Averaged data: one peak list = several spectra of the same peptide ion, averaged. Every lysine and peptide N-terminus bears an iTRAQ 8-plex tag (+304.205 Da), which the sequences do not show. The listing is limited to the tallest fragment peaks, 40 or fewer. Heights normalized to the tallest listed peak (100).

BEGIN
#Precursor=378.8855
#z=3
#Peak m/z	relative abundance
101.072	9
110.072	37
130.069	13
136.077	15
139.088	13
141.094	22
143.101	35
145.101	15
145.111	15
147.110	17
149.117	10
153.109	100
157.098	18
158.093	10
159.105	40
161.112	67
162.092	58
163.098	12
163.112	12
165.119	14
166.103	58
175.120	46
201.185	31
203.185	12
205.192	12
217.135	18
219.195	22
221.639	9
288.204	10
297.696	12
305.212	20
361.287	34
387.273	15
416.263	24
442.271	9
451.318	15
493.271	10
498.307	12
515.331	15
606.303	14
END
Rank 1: ADDIQIR [90%]
Modifications: only the fixed ones; Matched intensity: 14%; Backbone bonds with an ion: 4 of 6; Species: Escherichia coli
Fragment annotation: [(175.120, "y1"), (288.204, "y2"), (416.263, "y3"), (606.303, "b3"), (158.093, "y1-NH3"), (101.072, "Q immonium"), (305.212, "intact tag")]

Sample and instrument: Organism: Escherichia coli. Which fragmentation method? HCD.